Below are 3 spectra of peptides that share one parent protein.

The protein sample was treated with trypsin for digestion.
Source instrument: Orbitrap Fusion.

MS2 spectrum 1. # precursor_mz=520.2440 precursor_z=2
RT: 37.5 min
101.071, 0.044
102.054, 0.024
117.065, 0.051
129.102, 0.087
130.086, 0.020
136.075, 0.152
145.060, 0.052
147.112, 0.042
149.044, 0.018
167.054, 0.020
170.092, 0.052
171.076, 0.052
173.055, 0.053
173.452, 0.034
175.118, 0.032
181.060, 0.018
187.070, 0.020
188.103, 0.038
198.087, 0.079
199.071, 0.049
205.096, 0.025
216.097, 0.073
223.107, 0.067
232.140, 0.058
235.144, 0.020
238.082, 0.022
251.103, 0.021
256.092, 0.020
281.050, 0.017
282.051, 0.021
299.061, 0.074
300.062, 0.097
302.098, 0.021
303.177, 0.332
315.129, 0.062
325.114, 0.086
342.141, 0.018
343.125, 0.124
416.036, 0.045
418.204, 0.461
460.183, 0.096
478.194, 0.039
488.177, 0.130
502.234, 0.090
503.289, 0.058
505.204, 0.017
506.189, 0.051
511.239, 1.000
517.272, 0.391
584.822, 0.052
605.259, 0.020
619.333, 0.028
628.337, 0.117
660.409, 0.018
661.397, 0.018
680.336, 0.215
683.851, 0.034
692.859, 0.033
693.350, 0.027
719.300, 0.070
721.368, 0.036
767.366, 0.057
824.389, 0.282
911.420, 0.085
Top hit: QSGSYVDAGR (99%)
Assigned peaks:
ion	m/z
y1	175.118
y2	232.140
y3	303.177
y4	418.204
y5	517.272
y6	680.336
y7	767.366
y8	824.389
y9	911.420
b2	216.097
b2-H2O	198.087
b2-NH3	199.071
b3-NH3	256.092
b4-H2O	342.141
b4-NH3	343.125
b5-H2O	505.204
b5-NH3	506.189
b6-NH3	605.259
b7-H2O	719.300
a1	101.071
a2	188.103
precursor-H2O++	511.239
SG-CO internal	117.065
SG internal	145.060
DA internal	187.070
SY-CO internal	223.107
SY internal	251.103
imm. Y	136.075

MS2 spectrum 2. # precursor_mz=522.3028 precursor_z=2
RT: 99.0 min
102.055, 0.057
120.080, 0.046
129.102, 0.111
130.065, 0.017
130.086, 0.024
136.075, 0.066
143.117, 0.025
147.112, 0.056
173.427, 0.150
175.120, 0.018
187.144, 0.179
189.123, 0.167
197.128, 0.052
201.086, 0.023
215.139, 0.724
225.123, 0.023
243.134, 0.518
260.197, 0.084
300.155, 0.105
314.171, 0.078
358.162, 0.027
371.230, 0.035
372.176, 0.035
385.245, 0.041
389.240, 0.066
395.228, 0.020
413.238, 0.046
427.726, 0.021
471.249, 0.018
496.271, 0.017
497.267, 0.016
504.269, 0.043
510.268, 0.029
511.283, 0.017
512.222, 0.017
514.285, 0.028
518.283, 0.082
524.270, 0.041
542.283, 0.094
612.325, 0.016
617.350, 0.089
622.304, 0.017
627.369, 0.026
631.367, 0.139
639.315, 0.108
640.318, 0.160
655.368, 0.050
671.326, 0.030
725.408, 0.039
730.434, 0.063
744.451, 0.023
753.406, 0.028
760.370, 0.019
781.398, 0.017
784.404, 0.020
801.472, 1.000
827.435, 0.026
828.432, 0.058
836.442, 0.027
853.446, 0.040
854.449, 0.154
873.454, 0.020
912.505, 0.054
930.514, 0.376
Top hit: IEGLLEEIK (98%)
Assigned peaks:
ion	m/z
y1	147.112
y2	260.197
y3	389.240
y4	518.283
y5	631.367
y6	744.451
y7	801.472
y8	930.514
b2	243.134
b3	300.155
b4	413.238
b6	655.368
b7	784.404
y1-H2O	129.102
y1-NH3	130.086
y3-H2O	371.230
y8-H2O	912.505
b2-H2O	225.123
b4-H2O	395.228
a2	215.139
a4	385.245
a6	627.369
LEE internal	372.176
imm. E	102.055

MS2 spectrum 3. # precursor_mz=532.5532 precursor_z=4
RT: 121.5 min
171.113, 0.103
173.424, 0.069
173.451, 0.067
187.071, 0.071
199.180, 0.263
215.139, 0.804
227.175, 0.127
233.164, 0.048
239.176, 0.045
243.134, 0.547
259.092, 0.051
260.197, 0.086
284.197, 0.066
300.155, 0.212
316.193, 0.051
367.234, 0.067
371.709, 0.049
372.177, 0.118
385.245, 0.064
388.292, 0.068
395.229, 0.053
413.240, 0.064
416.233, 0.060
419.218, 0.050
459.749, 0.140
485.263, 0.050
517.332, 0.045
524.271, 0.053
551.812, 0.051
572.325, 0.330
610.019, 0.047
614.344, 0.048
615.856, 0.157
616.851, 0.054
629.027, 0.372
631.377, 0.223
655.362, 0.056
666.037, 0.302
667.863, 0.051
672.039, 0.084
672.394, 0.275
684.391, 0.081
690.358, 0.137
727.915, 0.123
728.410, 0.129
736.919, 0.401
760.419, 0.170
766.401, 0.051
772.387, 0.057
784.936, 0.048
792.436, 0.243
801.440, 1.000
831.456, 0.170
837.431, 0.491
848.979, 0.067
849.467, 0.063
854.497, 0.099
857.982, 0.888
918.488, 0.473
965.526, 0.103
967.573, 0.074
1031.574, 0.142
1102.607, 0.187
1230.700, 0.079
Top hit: IEGLLEEIKALSAENEKLK (99%)
Assigned peaks:
ion	m/z
y2	260.197
y3	388.292
y4	517.332
y5	631.377
y5++	316.193
y6	760.419
y7	831.456
y7++	416.233
y8	918.488
y8++	459.749
y9	1031.574
y10	1102.607
y10++	551.812
y11	1230.700
y11++	615.856
y12++	672.394
y13++	736.919
y14++	801.440
y15++	857.982
y15+++	572.325
y16+++	610.019
y17+++	629.027
y18+++	672.039
b2	243.134
b3	300.155
b4	413.240
b6	655.362
b13++	684.391
y5-NH3	614.344
y6-H2O++	371.709
y13-H2O++	727.915
y13-NH3++	728.410
y14-H2O++	792.436
y15-H2O++	848.979
y15-NH3++	849.467
b4-H2O	395.229
b7-H2O	766.401
a2	215.139
a4	385.245
GL internal	171.113
EG internal	187.071
LL-CO internal	199.180
LL internal	227.175
EE internal	259.092
GLL internal	284.197
LEE internal	372.177
LLEE internal	485.263

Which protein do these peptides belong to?
Alanine--tRNA ligase (alaS, C0D0N9, [Clostridium] asparagiforme).

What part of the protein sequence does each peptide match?
QSGSYVDAGR (594-603), IEGLLEEIK (742-750), IEGLLEEIKALSAENEKLK (742-760).

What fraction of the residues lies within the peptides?
Sequence coverage: 29/887 residues, 3%.